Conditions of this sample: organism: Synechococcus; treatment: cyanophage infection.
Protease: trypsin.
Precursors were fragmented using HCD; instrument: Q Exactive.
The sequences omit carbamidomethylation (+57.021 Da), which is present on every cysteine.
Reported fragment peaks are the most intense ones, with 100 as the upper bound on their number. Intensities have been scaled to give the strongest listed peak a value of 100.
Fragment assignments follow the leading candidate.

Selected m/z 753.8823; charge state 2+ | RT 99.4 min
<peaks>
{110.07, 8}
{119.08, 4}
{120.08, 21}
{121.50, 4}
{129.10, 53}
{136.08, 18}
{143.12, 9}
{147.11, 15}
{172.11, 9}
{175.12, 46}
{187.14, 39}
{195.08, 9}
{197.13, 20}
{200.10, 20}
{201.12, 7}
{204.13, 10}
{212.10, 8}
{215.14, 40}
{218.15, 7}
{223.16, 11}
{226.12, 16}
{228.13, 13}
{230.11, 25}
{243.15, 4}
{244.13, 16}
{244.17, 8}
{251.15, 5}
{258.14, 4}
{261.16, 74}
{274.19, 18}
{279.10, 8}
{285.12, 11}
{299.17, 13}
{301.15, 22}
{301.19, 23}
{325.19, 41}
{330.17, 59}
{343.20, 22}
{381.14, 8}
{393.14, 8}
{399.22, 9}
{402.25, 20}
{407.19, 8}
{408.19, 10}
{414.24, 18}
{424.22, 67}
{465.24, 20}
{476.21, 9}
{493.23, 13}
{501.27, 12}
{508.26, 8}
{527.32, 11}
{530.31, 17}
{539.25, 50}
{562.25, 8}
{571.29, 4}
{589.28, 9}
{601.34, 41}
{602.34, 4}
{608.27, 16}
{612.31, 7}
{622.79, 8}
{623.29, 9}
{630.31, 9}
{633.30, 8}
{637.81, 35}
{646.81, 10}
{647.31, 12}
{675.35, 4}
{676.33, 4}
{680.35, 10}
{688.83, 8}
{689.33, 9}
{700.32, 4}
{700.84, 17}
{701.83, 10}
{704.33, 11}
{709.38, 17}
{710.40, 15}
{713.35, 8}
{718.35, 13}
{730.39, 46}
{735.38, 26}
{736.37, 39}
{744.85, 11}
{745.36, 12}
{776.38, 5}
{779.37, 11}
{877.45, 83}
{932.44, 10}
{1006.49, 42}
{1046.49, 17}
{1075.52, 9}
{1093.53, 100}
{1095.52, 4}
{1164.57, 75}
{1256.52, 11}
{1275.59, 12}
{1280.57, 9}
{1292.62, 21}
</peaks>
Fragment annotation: 175.12 = y1 +R; 274.19 = y2 +V; 402.25 = y3 +Q; 530.31 = y4 +Q; 601.34 = y5 +A; 730.39 = y6 +E; 877.45 = y7 +F; 1006.49 = y8 +E; 1093.53 = y9 +S; 1164.57 = y10 +A; 1292.62 = y11 +Q; 646.81 = y11^2+; 215.14 = b2 +IT; 343.20 = b3 +Q; 414.24 = b4 +A; 501.27 = b5 +S; 630.31 = b6 +E; 1075.52 = y9-H2O; 1275.59 = y11-NH3; 637.81 = y11-H2O^2+; 688.83 = y12-NH3^2+; 197.13 = b2-H2O; 325.19 = b3-H2O; 612.31 = b6-H2O; 187.14 = a2; 172.11 = int. QA-CO; 200.10 = int. QA; 212.10 = int. TQ-H2O; 228.13 = int. QV; 230.11 = int. TQ; 301.15 = int. TQA; 476.21 = int. FEAQ; 120.08 = imm F; 689.33 = y12-NH3^2+ iso1
Match: ITQASEFEAQQVR
Conf.: secure, 99%
Modifications: none; Calculated mass: 1505.7474 Da; Precursor error: +1.7 ppm; Share of listed intensity explained: 49%; Bonds covered: 11 of 12; Observed mass: 1505.750 Da; Residues whose order the peaks leave open: I1-T2